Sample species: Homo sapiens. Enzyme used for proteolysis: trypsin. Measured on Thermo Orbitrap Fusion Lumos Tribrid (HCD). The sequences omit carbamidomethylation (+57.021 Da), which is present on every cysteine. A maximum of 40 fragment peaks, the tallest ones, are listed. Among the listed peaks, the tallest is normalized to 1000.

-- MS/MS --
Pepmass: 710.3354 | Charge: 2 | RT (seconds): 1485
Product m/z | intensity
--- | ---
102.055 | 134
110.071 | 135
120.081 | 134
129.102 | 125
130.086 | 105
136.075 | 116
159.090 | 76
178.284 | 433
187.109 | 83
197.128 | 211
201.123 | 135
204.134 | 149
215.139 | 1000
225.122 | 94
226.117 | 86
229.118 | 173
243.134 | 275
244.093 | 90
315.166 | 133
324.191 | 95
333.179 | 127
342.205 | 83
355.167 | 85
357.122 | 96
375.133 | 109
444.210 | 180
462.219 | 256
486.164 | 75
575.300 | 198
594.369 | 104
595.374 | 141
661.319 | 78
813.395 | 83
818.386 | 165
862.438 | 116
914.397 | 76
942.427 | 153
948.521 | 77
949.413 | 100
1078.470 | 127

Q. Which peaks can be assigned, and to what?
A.
102.055 a1
129.102 y1-H2O
130.086 y1-NH3
187.109 y2-NH3
201.123 VE-CO internal
204.134 y2
215.139 a2
225.122 b2-H2O
229.118 VE internal
243.134 b2
244.093 NE internal
315.166 y3-H2O
324.191 b3-H2O
333.179 y3
342.205 b3
357.122 EMN-H2O internal
375.133 EMN internal
444.210 y4-H2O
462.219 y4
575.300 y5
818.386 y7
1078.470 y9

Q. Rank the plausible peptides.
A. EIVEMNEIEEGK [99%]